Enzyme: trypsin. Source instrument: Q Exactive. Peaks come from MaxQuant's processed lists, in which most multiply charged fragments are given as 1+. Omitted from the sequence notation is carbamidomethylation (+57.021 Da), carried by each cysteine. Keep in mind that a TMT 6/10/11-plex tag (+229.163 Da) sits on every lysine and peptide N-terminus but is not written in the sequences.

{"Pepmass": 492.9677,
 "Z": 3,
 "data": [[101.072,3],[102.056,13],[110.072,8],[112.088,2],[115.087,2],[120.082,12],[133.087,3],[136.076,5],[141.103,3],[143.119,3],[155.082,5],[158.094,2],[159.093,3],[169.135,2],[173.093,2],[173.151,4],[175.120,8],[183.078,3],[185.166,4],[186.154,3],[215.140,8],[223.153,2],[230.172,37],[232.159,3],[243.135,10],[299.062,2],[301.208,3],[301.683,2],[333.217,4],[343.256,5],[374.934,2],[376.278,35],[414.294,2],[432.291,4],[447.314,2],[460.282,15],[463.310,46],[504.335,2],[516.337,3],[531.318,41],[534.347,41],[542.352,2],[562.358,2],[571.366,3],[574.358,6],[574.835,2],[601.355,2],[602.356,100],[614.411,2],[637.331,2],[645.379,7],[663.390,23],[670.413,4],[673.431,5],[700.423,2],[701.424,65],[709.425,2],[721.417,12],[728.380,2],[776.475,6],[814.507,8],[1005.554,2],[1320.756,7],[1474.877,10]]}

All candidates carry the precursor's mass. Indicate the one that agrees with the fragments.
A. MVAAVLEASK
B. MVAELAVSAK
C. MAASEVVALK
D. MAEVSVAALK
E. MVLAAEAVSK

Select A (MVAAVLEASK).

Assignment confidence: 99%
Peak labels: {"102.056": "immonium E", "215.140": "int LE-CO", "223.153": "y2-H2O++", "230.172": "tag ion", "232.159": "y2++", "243.135": "int LE", "333.217": "a1", "376.278": "y1", "460.282": "b2", "463.310": "y2", "516.337": "y3-H2O", "531.318": "b3", "534.347": "y3", "574.358": "a4", "602.356": "b4", "645.379": "y4-H2O", "663.390": "y4", "673.431": "a5", "701.424": "b5", "776.475": "y5", "814.507": "b6"}